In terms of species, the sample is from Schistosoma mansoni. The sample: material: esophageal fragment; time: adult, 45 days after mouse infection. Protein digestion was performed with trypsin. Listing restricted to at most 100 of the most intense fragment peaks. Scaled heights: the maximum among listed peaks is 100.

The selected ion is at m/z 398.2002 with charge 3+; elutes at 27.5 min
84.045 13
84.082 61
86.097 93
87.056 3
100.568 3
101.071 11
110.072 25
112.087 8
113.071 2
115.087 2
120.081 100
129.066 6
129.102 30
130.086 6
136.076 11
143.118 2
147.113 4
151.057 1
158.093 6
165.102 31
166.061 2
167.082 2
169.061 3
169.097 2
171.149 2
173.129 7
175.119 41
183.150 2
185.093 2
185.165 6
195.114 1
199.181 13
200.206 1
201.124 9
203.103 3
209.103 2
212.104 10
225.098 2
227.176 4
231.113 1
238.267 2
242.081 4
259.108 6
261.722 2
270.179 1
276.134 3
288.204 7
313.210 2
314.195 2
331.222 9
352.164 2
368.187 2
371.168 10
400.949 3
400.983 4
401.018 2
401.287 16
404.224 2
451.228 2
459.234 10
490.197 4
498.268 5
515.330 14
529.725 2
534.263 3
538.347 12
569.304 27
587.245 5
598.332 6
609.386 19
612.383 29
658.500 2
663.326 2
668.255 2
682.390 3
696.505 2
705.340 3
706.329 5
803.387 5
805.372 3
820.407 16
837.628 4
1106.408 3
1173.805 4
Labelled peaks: {"y1": 175.12, "y2": 331.22, "y6": 820.41, "y7²⁺": 459.23, "b2": 276.13, "y1-NH3": 158.09, "y2-H2O": 313.21, "y2-NH3": 314.20, "y5-H2O": 705.34, "y5-NH3": 706.33, "y6-NH3": 803.39, "b2-NH3": 259.11, "internal PNYD": 490.20, "internal PPNYD": 587.25, "Imm-Q-NH3": 84.05, "Imm-N": 87.06, "Imm-Q": 101.07, "Imm-R-NH3": 112.09, "Imm-F": 120.08, "Imm-Y": 136.08}
First choice: FQPPNYDRR
Confidence: 95%
Modified residues: none
Theoretical neutral mass: 1191.5785 Da
Precursor mass error: +0.2 ppm
Backbone bonds with an ion: 4 of 8
From protein: C2H2-type domain-containing protein (A0A5K4F108)
Protein positions: 314-322
Residues whose order the peaks leave open: F1-Q2, P4-D7